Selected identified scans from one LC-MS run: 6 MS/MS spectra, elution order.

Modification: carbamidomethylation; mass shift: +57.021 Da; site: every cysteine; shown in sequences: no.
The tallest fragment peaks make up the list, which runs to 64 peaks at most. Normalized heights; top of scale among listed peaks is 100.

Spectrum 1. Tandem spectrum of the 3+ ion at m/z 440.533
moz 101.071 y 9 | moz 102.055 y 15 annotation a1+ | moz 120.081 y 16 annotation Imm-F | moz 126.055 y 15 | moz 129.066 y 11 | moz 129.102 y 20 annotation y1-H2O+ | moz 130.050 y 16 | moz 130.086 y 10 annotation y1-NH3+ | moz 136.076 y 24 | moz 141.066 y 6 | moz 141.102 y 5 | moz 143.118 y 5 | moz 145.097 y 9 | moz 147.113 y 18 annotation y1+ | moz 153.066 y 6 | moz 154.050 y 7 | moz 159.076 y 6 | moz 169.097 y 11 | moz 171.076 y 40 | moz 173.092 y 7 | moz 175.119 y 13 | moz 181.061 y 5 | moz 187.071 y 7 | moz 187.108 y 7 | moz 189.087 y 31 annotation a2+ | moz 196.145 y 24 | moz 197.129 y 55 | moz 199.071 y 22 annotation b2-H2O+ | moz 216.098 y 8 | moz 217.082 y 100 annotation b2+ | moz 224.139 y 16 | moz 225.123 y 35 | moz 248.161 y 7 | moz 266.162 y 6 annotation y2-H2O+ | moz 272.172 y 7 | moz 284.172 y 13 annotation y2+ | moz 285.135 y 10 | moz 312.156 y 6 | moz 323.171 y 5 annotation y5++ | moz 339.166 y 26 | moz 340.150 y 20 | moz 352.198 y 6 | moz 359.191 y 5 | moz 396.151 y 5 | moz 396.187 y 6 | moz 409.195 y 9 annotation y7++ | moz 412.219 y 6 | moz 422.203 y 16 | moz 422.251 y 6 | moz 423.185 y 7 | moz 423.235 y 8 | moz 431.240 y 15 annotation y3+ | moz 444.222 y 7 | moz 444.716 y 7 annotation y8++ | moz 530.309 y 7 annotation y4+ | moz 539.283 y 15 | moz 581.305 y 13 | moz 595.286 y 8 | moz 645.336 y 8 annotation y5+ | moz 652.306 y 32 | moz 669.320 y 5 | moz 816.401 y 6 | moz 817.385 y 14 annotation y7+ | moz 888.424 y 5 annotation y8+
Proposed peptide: ESNTAGN(deam)DVFHK
Certainty: 99%
Not ruled out: none close
Formula: C55H82N16O22
Bonds covered: 8 of 11

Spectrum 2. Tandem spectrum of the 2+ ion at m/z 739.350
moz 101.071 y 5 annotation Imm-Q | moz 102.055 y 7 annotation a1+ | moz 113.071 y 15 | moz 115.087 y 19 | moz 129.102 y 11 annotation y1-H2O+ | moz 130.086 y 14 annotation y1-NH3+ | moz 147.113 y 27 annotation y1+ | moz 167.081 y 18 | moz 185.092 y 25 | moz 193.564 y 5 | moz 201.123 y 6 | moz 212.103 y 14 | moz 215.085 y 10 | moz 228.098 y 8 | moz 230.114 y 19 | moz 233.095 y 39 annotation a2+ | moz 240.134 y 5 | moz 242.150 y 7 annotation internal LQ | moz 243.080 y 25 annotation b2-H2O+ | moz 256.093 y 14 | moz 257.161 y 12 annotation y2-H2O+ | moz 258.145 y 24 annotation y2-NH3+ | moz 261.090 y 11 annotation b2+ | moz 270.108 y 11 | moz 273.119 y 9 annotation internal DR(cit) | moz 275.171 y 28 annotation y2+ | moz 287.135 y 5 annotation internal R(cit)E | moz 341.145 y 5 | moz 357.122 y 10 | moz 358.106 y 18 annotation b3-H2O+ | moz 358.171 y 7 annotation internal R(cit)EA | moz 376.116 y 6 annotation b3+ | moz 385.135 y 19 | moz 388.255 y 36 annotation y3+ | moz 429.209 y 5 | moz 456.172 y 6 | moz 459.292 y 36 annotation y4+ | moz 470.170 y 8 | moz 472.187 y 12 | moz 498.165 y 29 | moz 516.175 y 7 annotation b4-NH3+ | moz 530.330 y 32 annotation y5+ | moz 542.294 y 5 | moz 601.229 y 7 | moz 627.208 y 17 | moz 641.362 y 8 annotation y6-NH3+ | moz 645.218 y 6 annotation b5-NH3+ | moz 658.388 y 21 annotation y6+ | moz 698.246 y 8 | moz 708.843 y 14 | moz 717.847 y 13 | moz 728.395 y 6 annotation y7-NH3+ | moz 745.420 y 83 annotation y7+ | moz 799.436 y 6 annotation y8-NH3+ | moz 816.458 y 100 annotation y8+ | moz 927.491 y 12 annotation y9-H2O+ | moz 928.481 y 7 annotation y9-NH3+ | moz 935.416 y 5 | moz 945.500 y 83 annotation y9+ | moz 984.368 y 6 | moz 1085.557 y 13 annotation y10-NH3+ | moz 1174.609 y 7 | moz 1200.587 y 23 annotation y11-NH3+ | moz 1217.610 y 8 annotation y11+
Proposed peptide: EMDR(cit)EASQAALQK
Certainty: 99%
Not ruled out: none close
Formula: C59H100N18O24S
Bonds covered: 11 of 12

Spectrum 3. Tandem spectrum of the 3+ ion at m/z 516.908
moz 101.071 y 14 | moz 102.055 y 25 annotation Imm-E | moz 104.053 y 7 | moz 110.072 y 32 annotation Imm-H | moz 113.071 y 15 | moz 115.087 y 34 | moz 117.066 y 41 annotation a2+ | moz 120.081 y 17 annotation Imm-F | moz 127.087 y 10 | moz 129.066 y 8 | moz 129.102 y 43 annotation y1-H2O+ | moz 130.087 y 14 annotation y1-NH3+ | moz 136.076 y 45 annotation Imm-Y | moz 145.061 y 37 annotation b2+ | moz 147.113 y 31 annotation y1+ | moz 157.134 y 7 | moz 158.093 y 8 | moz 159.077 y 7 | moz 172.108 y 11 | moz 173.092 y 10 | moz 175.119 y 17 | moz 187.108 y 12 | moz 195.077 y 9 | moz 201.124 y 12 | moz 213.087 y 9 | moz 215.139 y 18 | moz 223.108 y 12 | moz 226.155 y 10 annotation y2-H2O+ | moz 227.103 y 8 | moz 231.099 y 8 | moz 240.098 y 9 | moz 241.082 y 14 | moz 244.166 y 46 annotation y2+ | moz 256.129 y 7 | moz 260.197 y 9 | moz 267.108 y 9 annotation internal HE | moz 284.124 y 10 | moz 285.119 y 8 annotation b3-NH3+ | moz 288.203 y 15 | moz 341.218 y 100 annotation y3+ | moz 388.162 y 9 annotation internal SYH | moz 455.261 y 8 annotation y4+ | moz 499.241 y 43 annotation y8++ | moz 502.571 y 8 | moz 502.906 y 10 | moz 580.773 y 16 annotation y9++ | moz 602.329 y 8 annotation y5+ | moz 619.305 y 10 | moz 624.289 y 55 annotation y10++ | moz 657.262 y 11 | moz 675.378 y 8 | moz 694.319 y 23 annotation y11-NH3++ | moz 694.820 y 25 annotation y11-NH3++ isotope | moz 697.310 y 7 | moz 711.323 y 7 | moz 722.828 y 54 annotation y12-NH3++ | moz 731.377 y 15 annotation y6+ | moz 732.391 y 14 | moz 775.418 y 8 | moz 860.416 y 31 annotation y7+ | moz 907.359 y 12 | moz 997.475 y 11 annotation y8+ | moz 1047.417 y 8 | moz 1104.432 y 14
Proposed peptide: SGR(cit)SYHEEFNPPK
Certainty: 95%
Not ruled out: none close
Formula: C68H97N19O23
Bonds covered: 11 of 12

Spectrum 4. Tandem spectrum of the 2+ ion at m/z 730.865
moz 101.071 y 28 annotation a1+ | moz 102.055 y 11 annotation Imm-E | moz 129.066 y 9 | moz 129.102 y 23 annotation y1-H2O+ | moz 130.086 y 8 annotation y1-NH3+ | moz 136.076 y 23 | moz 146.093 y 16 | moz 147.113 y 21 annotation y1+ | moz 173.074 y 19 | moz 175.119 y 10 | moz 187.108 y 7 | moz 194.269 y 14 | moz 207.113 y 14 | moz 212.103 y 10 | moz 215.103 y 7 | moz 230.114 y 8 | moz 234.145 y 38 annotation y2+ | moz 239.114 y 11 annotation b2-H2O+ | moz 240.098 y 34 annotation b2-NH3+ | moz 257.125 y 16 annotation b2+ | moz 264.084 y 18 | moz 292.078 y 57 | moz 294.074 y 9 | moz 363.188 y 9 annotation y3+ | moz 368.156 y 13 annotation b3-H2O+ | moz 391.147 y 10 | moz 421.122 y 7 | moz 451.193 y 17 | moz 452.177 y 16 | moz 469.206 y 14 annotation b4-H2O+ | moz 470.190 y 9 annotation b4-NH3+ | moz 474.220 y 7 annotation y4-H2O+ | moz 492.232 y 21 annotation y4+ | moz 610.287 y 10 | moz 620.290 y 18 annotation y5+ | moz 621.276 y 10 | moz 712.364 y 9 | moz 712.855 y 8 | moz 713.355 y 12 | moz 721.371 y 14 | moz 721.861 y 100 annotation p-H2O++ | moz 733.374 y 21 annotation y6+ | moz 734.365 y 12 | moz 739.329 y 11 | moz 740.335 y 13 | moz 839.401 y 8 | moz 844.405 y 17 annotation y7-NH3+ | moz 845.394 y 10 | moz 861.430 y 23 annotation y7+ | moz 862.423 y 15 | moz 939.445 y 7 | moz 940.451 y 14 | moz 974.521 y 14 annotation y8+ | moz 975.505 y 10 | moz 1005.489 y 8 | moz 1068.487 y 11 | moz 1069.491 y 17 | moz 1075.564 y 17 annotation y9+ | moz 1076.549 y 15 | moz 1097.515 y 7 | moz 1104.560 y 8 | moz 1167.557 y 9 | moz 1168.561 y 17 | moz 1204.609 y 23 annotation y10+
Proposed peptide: QQQ(deam)TLQLQEESK
Certainty: 90%
Not ruled out: none close
Formula: C60H101N17O25
Bonds covered: 10 of 11

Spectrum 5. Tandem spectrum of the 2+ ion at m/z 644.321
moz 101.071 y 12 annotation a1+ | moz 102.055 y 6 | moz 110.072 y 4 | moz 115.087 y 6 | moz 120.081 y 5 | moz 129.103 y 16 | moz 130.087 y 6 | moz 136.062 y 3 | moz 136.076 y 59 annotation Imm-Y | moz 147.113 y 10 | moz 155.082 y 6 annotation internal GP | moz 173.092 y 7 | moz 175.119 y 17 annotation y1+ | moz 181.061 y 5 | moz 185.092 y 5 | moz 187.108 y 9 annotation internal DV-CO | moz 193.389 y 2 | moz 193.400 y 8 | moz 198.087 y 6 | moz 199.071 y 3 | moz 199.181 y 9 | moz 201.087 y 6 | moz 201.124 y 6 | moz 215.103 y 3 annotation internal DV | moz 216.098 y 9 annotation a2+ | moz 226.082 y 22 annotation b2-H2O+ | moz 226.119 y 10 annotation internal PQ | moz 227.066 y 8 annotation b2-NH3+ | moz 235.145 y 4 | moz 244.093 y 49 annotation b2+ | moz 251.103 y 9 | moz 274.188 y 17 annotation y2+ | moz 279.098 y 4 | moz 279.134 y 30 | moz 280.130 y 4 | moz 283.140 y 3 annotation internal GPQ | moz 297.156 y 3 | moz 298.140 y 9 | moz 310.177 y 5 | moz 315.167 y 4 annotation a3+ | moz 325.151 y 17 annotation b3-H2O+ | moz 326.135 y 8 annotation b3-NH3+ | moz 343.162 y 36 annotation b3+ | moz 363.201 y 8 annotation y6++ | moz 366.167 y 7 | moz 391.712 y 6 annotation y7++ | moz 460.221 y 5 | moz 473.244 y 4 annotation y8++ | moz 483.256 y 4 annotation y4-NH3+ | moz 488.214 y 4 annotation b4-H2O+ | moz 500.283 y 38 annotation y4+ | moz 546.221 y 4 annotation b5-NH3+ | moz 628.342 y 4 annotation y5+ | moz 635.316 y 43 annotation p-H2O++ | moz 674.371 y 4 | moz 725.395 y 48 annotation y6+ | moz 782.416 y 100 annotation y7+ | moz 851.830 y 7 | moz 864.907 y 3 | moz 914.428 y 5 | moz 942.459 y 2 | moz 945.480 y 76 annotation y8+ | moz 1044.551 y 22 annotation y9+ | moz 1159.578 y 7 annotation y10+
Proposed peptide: QDVYGPQPQ(deam)VR
Certainty: 99%
Not ruled out: none close
Formula: C56H86N16O19
Bonds covered: 9 of 10

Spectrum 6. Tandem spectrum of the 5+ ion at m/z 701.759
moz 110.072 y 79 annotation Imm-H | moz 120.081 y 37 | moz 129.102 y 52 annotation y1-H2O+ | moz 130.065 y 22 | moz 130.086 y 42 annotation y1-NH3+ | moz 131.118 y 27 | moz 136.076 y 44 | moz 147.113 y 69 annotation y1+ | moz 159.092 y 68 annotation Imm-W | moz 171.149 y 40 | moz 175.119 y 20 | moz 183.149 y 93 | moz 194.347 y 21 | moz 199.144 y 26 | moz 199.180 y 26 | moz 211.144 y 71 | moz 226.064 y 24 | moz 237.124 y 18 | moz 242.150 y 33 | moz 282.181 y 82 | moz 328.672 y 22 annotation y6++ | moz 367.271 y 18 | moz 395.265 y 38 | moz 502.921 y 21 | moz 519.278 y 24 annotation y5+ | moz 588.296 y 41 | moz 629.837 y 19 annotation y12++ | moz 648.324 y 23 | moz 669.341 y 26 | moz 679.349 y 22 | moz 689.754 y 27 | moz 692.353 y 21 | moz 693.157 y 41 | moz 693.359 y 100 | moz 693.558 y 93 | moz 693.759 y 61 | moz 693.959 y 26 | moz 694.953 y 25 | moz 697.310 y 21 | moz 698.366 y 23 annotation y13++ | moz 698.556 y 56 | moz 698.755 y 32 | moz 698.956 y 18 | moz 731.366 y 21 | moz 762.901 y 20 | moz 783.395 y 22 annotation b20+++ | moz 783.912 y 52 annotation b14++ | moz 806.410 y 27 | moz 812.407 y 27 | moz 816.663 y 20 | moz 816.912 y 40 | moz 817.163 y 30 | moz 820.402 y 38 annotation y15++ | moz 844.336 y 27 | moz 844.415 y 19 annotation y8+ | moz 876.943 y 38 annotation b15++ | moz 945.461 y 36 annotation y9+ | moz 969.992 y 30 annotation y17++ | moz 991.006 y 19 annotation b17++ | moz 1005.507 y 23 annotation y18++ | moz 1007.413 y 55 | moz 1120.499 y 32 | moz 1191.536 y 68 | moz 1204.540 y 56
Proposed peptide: IQ(deam)DAHRLHHVSSLAWLDEHTLVTTSHDASVK
Certainty: 85%
Not ruled out: none close
Formula: C153H238N46O49
Bonds covered: 13 of 30

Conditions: The specimen is from Homo sapiens. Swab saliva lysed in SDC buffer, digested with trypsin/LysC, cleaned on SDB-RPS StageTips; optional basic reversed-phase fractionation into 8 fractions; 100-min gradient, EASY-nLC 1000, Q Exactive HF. Conditions of this sample: material: saliva; clinical group: healthy; fraction: 7. Proteolysis: trypsin. Fragmentation technique: HCD.